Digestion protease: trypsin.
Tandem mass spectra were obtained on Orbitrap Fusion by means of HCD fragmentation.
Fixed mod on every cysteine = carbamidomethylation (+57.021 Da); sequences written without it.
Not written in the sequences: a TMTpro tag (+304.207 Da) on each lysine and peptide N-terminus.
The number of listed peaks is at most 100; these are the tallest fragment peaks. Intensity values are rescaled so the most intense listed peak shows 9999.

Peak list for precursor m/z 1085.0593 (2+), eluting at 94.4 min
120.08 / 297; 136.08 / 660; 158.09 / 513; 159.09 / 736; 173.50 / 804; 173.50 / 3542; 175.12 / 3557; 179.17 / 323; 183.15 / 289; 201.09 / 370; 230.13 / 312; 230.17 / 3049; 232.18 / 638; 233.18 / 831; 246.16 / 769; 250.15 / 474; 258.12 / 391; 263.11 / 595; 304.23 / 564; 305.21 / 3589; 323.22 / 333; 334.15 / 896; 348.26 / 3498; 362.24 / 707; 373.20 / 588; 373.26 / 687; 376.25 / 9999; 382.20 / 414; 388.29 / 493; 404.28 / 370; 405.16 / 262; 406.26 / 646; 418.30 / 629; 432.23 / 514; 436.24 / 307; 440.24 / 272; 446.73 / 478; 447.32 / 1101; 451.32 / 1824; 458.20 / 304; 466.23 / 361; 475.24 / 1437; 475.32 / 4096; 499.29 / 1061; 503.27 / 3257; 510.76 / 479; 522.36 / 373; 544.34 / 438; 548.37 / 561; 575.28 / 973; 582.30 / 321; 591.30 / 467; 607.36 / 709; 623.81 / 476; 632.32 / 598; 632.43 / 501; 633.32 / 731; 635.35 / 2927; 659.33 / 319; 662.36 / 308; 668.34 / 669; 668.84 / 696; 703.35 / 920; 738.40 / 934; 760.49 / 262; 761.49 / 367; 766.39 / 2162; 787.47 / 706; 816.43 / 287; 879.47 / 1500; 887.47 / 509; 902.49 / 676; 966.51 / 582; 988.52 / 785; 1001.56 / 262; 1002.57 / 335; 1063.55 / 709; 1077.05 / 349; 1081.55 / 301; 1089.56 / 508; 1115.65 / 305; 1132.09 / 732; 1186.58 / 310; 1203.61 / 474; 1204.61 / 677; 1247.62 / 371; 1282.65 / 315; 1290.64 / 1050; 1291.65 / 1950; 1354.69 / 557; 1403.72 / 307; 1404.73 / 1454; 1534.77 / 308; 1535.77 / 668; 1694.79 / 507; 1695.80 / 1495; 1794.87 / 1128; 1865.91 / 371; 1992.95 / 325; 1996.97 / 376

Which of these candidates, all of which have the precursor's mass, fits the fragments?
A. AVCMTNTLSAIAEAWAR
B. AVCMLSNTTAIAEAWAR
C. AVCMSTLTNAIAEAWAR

B, AVCMLSNTTAIAEAWAR. A count of matched b and y ions gives 16 for A, 22 for B and 16 for C.

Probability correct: 0.99
Fragment matches:
376.25: b1+
475.32: b2+
305.21: cleaved tag
175.12: y1+
348.26: a1+
503.27: y4+
635.35: b3+
766.39: b4+
879.47: b5+
447.32: a2+
1290.64: y12+
738.40: a4+
703.35: y6+
988.52: y9+
246.16: y2+
159.09: Imm-W
607.36: a3+
1204.61: y11+ M+1
632.32: y5+
966.51: b6+
432.23: y3+
158.09: y1-NH3+
887.47: y8+
1089.56: y10+
1694.79: y15+
1203.61: y11+
258.12: internal-AW
201.09: internal-AE
1282.65: b9+
230.13: internal-AW-CO
1186.58: y11-NH3+
1534.77: y14+
1403.72: y13+
458.20: internal-AEAW
816.43: y7+
405.16: internal-CML